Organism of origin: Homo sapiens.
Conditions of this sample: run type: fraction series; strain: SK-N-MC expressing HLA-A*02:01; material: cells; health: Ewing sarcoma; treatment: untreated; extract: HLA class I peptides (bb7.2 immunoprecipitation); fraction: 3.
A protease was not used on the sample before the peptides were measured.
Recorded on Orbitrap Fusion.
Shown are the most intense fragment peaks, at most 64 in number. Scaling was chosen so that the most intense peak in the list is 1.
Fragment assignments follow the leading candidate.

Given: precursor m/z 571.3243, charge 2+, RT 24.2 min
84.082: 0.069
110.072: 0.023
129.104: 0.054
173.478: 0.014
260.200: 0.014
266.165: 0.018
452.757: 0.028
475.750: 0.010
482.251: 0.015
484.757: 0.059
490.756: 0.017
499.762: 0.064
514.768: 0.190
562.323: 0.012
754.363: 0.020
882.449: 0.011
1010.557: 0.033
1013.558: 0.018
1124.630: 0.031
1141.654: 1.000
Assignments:
260.20	y2 +KL
1013.56	y8
754.36	b6
1010.56	b8 +KK
562.32	precursor-H2O^2
1141.65	precursor
84.08	immonium K-NH3
110.07	immonium H
Assignment: KMDELHKKL (prob. 0.90)
PTMs: none | Precursor error: +1.3 ppm | Share of listed intensity explained: 70% | Cleavages seen: 4 of 8 | Protein match: Mitotic checkpoint serine/threonine-protein kinase BUB1 (BUB1, O43683) | Taxon: Homo sapiens | Neutral mass: 1140.634 Da | Order not shown by the fragments: M2-H6